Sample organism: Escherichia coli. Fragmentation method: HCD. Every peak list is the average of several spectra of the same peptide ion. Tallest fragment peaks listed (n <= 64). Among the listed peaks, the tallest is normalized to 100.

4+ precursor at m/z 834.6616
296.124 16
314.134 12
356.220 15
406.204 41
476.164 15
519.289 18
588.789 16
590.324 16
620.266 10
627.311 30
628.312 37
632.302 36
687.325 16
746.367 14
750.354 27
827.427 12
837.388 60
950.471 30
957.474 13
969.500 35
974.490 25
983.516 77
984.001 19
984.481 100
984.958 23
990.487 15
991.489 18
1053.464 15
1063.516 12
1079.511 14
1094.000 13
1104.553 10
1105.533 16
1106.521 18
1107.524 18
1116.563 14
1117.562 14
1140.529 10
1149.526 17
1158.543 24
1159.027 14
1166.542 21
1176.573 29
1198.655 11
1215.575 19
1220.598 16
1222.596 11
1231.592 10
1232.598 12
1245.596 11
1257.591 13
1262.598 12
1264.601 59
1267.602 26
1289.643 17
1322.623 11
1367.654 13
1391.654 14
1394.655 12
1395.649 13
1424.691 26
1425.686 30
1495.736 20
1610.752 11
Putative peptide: TLFM[+15.9949]ALITLESQENHSIQPSELSC[+57.0215]ALGSSR
Reliability: 0.90
Modified residues: oxidation on M4 and carbamidomethylation on C24 | Theoretical neutral mass: 3334.6173 Da | From protein: Transcriptional repressor MprA (mprA, P0ACR9) | Residues: 56-85
Assigned peaks: y4 = 406.204, y5 = 519.289, y6 = 590.324, y7 = 750.354, y8 = 837.388, y9 = 950.471, y10 = 1079.511, y11 = 1166.542, y12(2+) = 632.302, y13 = 1391.654, y20(2+) = 1094.000, y11-NH3 = 1149.526, y12-H2O = 1245.596, y13-H2O(2+) = 687.325, internal PSE-H2O = 296.124, internal PSE = 314.134